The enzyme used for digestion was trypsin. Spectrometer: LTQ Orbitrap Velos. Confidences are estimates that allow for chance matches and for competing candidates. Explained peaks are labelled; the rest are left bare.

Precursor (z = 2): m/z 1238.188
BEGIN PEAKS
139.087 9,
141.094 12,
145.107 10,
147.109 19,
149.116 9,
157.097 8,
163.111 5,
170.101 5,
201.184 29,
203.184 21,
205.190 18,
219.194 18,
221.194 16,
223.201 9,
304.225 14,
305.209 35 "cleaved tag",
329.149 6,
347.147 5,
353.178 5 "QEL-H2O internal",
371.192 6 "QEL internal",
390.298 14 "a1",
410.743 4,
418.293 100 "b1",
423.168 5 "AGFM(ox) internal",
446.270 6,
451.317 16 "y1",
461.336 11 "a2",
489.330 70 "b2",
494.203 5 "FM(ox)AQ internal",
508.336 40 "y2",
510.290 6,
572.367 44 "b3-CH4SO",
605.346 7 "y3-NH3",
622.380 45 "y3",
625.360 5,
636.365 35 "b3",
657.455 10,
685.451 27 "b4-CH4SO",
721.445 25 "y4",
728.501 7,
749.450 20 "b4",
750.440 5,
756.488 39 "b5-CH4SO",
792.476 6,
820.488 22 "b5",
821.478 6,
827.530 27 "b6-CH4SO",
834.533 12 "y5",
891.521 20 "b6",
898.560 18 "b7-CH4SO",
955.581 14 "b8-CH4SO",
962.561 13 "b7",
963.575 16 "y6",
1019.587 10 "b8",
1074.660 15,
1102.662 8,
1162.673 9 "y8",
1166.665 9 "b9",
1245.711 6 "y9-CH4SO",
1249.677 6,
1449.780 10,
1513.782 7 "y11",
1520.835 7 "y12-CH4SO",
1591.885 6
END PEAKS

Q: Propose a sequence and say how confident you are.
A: (itraq8)-LAM(ox)LAAAGFM(ox)AQELVNGK(itraq8) (confidence 99%)

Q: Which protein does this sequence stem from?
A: Uncharacterized protein (PTTT1_LOCUS39300, A0A8J9SEX7), residues 152 to 169.

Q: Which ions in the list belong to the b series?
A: b1, b2, b3, b4, b5, b6, b7, b8 and b9.

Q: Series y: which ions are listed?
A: y1, y2, y3, y4, y5, y6, y8 and y11.